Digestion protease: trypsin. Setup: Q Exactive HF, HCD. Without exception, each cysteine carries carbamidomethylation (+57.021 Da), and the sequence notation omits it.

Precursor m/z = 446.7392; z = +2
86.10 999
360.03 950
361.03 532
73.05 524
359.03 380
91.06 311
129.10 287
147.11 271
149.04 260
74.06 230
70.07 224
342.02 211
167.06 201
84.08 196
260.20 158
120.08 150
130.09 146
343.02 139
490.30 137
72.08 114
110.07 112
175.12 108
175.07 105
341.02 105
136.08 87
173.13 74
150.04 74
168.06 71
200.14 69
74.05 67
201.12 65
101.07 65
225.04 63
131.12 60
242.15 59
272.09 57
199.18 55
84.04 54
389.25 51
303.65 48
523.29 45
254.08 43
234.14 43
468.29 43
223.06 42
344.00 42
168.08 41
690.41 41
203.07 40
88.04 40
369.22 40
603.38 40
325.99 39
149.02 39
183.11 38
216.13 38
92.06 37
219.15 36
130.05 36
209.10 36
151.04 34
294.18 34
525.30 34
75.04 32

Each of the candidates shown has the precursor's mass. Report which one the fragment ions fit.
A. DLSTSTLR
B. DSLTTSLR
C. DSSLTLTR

Answer: C

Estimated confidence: 99%
Peaks accounted for:
74.06: Imm-T
86.10: Imm-L/I
88.04: a1
175.07: a2
175.12: y1
203.07: b2
272.09: b3-H2O
389.25: y3
490.30: y4
603.38: y5
690.41: y6